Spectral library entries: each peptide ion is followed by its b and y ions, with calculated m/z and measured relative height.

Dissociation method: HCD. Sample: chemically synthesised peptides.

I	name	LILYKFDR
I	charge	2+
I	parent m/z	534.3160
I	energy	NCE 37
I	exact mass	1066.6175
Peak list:
    175.119=64 y1
    227.175=77 b2
    283.158=8 y4++
    290.146=7 y2
    340.259=6 b3
    364.690=16 y5++
    421.232=18 y6++
    437.214=38 y3
    477.774=8 y7++
    565.309=61 y4
    728.373=83 y5
    841.457=100 y6
    954.541=8 y7

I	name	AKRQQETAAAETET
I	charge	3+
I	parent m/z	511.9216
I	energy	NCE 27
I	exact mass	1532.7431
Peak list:
    120.066=68 y1
    249.108=11 y2
    306.682=1 b5++
    350.156=5 y3
    356.240=2 b3
    371.204=5 b6++
    421.728=9 b7++
    457.246=18 b8++
    492.765=53 b9++
    528.283=86 b10++
    592.805=100 b11++
    612.358=2 b5
    643.328=76 b12++
    707.850=51 b13++
    741.400=7 b6
    842.448=4 b7
    913.485=9 b8
    984.522=10 b9
    1055.559=8 b10
    1184.602=7 b11

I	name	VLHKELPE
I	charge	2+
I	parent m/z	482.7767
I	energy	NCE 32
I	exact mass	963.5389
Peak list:
    148.060=2 y1
    213.160=8 b2
    245.113=100 y2
    350.219=15 b3
    358.197=4 y3
    360.724=2 b6++
    376.701=54 y6++
    409.250=7 b7++
    433.243=23 y7++
    478.314=6 b4
    607.356=24 b5
    615.335=14 y5
    720.440=25 b6
    752.394=30 y6
    865.478=2 y7